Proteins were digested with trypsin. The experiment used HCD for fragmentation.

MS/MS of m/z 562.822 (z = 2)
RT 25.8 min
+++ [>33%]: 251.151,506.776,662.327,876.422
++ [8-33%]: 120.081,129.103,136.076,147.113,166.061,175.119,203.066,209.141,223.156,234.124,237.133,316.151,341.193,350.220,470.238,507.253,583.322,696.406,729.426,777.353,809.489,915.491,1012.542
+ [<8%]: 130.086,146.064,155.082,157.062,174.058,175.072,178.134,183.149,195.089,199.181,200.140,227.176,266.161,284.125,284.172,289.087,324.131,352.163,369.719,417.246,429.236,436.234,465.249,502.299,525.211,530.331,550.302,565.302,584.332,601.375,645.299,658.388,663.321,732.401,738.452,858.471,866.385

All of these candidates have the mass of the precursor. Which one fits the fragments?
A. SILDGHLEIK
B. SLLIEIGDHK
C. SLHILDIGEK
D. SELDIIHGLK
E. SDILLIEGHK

Candidate E, SDILLIEGHK. Count of matched b and y ions: 3 for A, 2 for B, 1 for C, 1 for D and 10 for E.

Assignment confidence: confident, 99%
Ion assignments: 129.103 -> y1-H2O; 130.086 -> y1-NH3; 147.113 -> y1; 175.072 -> a2; 203.066 -> b2; 266.161 -> y2-H2O; 284.172 -> y2; 316.151 -> b3; 341.193 -> y3; 429.236 -> b4; 470.238 -> y4; 583.322 -> y5; 696.406 -> y6; 809.489 -> y7
Looks chimeric with: LHVDPENFR, charge 2, m/z 563.79; its peaks: 175.119 -> y1; 251.151 -> b2; 350.220 -> b3; 436.234 -> y3; 465.249 -> b4; 662.327 -> y5; 777.353 -> y6; 876.422 -> y7